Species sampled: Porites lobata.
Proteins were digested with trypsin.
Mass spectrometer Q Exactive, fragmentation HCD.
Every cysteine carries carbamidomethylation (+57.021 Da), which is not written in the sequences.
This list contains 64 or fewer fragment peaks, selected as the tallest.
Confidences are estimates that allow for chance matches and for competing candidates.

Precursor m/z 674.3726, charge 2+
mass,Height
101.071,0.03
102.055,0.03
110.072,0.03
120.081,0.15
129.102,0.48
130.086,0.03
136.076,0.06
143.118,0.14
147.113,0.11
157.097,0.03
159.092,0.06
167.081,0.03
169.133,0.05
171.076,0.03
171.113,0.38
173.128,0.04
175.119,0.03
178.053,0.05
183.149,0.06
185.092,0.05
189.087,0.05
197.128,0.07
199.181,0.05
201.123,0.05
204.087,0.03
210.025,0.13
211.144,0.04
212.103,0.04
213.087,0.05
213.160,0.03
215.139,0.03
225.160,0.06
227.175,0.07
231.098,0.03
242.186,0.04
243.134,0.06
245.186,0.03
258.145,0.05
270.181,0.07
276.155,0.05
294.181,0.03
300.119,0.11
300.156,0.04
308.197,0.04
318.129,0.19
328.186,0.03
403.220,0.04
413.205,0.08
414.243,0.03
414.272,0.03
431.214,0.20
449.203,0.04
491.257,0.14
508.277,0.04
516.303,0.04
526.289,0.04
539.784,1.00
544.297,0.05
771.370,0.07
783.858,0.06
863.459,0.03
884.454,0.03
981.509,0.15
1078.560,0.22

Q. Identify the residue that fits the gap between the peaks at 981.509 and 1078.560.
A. The gap is 97.051, which matches proline (P), residue mass 97.053.

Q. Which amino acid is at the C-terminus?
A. Lysine [K].

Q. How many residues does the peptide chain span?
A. It contains 13 residues.

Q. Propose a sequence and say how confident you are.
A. AVVPPISMASTFK (high)

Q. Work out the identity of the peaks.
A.
120.081 → imm(F)
129.102 → y1-H2O
130.086 → y1-NH3
143.118 → a2
147.113 → y1
169.133 → int VP-CO
171.076 → int ST-H2O
171.113 → b2
173.128 → int IS-CO
183.149 → int PI-CO
189.087 → int ST
197.128 → int VP
201.123 → int IS
211.144 → int PI
242.186 → a3
270.181 → b3
294.181 → y2
308.197 → int PPI
491.257 → y9²⁺
539.784 → y10²⁺
771.370 → y7
884.454 → y8
981.509 → y9
1078.560 → y10